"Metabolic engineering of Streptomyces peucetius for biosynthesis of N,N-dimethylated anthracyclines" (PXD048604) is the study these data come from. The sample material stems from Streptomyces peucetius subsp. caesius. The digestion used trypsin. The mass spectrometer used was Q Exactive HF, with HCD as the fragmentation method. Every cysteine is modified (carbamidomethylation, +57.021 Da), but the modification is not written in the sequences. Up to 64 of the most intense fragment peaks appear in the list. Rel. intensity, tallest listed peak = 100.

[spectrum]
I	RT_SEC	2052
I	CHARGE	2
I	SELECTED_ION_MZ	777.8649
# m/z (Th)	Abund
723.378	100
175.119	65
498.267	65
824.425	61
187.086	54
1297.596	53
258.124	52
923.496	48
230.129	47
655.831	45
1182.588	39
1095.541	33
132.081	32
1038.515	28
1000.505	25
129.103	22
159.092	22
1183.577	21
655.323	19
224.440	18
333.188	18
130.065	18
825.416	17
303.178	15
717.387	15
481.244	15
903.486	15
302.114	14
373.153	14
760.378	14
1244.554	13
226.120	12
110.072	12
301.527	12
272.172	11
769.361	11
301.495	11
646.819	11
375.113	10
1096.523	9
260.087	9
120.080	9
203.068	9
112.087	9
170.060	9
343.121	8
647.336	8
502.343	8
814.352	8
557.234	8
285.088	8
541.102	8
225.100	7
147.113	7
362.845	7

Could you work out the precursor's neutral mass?
1553.715 Da, where the mass equals 2 times (m/z − 1.00728).

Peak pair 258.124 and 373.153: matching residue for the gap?
They sit 115.029 apart, and that matches aspartate (D) (residue mass 115.027).

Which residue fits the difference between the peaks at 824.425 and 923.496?
That is a gap of 99.071, so it matches valine (V) (residue mass 99.068).

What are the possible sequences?
- AWDSGDVTPQPPER: 0.99

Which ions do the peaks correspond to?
{"y6+": 723.378, "y1+": 175.119, "y4+": 498.267, "y7+": 824.425, "y12+": 1297.596, "b2+": 258.124, "y8+": 923.496, "a2+": 230.129, "y11+": 1182.588, "y10+": 1095.541, "y9+": 1038.515, "W immonium": 159.092, "y4-NH3+": 481.244, "int. WD": 302.114, "b3+": 373.153, "int. PQ": 226.120, "int. DSGD": 375.113, "int. DSG": 260.087, "int. DS": 203.068, "R-NH3 immonium": 112.087}